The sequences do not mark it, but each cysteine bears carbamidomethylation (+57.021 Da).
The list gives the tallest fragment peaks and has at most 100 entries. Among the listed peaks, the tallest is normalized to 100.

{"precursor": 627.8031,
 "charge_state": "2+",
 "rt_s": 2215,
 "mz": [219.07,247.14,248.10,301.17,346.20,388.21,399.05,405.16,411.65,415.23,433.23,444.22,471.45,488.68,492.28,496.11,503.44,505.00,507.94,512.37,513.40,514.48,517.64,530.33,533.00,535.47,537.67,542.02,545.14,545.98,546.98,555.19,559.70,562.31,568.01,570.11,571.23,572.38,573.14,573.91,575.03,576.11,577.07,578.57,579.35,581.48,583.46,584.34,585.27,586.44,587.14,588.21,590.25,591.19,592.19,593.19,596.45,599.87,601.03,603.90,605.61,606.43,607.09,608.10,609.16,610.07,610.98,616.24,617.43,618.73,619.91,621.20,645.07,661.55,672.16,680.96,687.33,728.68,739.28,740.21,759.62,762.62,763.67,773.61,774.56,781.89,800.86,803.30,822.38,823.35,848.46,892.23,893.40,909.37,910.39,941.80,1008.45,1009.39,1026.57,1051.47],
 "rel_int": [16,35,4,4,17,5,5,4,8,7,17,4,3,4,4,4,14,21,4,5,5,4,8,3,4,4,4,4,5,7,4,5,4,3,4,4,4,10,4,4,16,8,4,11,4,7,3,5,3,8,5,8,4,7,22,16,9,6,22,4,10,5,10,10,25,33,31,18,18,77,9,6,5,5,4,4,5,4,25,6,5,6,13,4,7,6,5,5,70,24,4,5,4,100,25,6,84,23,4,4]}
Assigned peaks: 822.38 [y7], 411.65 [y7++], 909.37 [y8], 1008.45 [y9], 505.00 [y9++], 247.14 [b2], 346.20 [b3], 433.23 [b4], 530.33 [b5], 1051.47 [b9], 592.19 [y5-H2O], 415.23 [b4-H2O], 512.37 [b5-H2O], 219.07 [a2], 618.73 [p-H2O++], 823.35 [y7 13C], 910.39 [y8 13C], 1009.39 [y9 13C]
Leading candidate: VFVSPDYNEGK
P(correct): 0.99
Molecular formula: C57H83N13O19; Theoretical neutral mass: 1253.5928 Da; Precursor mass error: -0.9 ppm; Intensity explained: 48%

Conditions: The protein sample was treated with trypsin for digestion. Dissociation method: CID. Low-resolution MS/MS; allow 0.5 m/z on fragment masses.